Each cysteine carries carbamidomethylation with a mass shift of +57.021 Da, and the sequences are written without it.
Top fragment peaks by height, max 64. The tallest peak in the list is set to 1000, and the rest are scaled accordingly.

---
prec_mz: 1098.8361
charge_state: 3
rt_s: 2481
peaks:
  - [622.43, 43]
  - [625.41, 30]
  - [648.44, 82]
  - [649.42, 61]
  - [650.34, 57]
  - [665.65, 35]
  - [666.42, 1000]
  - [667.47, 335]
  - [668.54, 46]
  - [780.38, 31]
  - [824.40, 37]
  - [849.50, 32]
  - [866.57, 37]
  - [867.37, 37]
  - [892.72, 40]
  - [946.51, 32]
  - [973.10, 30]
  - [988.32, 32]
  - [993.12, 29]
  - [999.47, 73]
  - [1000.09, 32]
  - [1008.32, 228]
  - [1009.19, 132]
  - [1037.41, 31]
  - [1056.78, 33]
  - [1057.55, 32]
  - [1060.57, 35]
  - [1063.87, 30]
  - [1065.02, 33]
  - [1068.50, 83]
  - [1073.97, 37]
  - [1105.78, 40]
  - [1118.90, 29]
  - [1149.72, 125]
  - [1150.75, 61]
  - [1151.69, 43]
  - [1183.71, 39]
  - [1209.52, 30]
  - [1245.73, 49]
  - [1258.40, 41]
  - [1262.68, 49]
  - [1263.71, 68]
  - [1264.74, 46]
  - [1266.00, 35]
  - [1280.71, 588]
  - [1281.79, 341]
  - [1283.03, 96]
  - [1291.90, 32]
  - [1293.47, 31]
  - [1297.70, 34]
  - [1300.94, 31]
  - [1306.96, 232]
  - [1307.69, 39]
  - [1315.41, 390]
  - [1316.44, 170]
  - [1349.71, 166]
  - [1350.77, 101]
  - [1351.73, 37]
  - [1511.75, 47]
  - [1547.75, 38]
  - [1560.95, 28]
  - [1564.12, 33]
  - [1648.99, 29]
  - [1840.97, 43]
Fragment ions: y5 666.42, y10 1149.72, y16²⁺ 892.72, y17 +G 1840.97, y19²⁺ +SS 1008.32, y23²⁺ 1266.00, b11 1068.50, b13 +PD 1280.71, b27²⁺ 1315.41, b31²⁺ 1560.95, y5-H2O 648.44, b13-H2O 1262.68, b13-NH3 1263.71, b14-H2O 1349.71, y5 iso1 667.47, y10 iso1 1150.75, b13-NH3 iso1 1264.74, b13 iso1 1281.79, b14-H2O iso1 1350.77
Possible sequences: {"NTGSSGSSSFRPDSSGHGGNIRPSSPDWGTFR": "good, 90%"}
Modified residues: none; Calculated mass: 3293.4834 Da; Matched intensity: 64%; Measured neutral mass: 3293.486 Da; Order taken from the database: N1-S9, F10-R11, P12-D13, H17-R22, P23-D27, W28-F31

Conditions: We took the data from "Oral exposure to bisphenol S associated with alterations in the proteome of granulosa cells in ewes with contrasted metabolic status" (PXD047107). Taxon: Ovis aries. Sample conditions: strain: Ile-de-France; material: granulosa cells from preovulatory follicles; fraction: gel band 2. Digestion enzyme: trypsin. For these measurements the instrument was LTQ Orbitrap Velos. Expect fragment mass errors of up to 0.5 m/z.